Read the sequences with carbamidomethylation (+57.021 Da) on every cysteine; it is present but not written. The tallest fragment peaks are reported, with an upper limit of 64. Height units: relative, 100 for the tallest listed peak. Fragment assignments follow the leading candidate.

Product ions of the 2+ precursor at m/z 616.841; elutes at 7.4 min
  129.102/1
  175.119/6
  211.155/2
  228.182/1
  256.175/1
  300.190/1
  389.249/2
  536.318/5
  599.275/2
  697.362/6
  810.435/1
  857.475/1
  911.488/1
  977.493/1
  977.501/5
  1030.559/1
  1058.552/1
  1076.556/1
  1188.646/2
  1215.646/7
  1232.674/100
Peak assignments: 175.12 (y1 +R), 536.32 (y4 +LTF), 977.50 (y8), 1076.56 (y9 +V), 256.18 (b2 +RV), 697.36 (b6), 810.44 (b7 +L), 911.49 (b8 +T), 1058.55 (b9 +F), 228.18 (a2), 1030.56 (a9), 1232.67 (precursor)
Putative IDs:
- RVPQTDLTFR (99%)
Mods: none
Formula: C54H89N17O16
Theoretical neutral mass: 1231.6673 Da
Bonds covered: 6 of 9
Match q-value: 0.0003

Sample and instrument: The peptides come from proteins digested with trypsin. The instrument was Orbitrap Fusion Lumos.